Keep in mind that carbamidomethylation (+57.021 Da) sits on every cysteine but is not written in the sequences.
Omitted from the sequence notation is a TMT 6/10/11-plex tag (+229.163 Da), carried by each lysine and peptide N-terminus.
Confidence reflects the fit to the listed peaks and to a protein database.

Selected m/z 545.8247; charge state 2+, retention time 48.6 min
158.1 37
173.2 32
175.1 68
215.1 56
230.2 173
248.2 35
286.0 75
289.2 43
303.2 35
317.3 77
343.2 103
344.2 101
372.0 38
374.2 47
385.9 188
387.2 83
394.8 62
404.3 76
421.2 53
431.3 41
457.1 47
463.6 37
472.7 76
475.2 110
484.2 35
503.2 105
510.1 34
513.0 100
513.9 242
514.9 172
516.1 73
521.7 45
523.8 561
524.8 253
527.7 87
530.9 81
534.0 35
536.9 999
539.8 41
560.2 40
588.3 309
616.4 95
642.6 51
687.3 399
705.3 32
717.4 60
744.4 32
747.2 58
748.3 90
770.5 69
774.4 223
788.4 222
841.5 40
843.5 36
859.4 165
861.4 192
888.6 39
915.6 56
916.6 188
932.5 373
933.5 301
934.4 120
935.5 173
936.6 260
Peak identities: {"y1": 175.1, "y3": 303.2, "y4": 404.3, "y5": 503.2, "y6": 616.4, "y7": 717.4, "y8": 774.4, "b1": 317.3, "b2": 374.2, "b3": 475.2, "b4": 588.3, "b5": 687.3, "b6": 788.4, "b7": 859.4, "y1-NH3": 158.1, "y2-NH3": 215.1, "y3-NH3": 286.0, "b3-H2O": 457.1, "b6-H2O": 770.5, "b7-H2O": 841.5, "a1": 289.2, "precursor-H2O^2": 536.9}
Best candidate: SGTIVTAGR
Confidence: 99%
Precursor mass error: +0.3 ppm; Share of listed intensity explained: 41%; Cleavages seen: 8 of 8; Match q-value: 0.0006; From protein: Ion-transporting P-type ATPase (PAPYR_1106, A0ABQ8UTK7); Position in protein: 213-221; Protein's organism: Paratrimastix pyriformis; Neutral mass: 1089.635 Da; Specificity: one end was not made by the enzyme; Residues whose order the peaks leave open: none

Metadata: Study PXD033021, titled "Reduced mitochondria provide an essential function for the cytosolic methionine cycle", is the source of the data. Sample: Paratrimastix pyriformis. Experimental condition: material: cells; tmt channels: differential centrifugation subcellular fractions (LOPIT). The digestion used trypsin. The peptide ions were fragmented by CID; the mass spectrometer was Orbitrap Fusion. Fragment masses are of low resolution, good to about 0.5 m/z.